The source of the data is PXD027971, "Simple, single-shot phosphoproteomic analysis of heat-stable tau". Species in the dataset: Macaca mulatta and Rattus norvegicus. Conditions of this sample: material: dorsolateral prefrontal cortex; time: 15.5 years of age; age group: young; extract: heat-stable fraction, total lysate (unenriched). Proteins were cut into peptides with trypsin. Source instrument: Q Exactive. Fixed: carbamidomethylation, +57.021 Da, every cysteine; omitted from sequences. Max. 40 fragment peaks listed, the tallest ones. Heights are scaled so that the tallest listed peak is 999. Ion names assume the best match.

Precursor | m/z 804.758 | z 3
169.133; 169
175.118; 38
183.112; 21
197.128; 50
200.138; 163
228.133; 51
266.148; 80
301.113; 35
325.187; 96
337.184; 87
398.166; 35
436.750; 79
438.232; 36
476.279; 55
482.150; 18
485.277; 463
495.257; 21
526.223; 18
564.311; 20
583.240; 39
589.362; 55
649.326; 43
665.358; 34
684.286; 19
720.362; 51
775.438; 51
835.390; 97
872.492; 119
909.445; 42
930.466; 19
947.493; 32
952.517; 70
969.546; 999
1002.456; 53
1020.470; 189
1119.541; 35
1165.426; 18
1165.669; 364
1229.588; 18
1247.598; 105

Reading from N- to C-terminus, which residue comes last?
That is arginine (R).

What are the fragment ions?
169.133: internal PV-CO, 175.118: y1+, 197.128: internal PV, 200.138: a2+, 228.133: b2+, 266.148: internal PPA, 301.113: internal DGQ, 325.187: b3+, 337.184: internal PPAA, 398.166: internal DGQP, 436.750: y7++, 438.232: internal PPAAT, 476.279: y4+, 485.277: y8++, 526.223: internal PGADGQ, 564.311: b6+, 589.362: y5+, 665.358: b7+, 775.438: y6+, 872.492: y7+, 930.466: b11-NH3+, 947.493: b11+, 952.517: y8-NH3+, 969.546: y8+, 1119.541: b13+, 1165.669: y10+, 1229.588: b14-H2O+, 1247.598: b14+

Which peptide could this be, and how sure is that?
NLPPAATGPGADGQPVPPWITVTR
Confidence in the match: 0.99

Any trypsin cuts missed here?
It has none.

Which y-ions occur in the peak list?
y1, y4, y5, y6, y7, y8 and y10.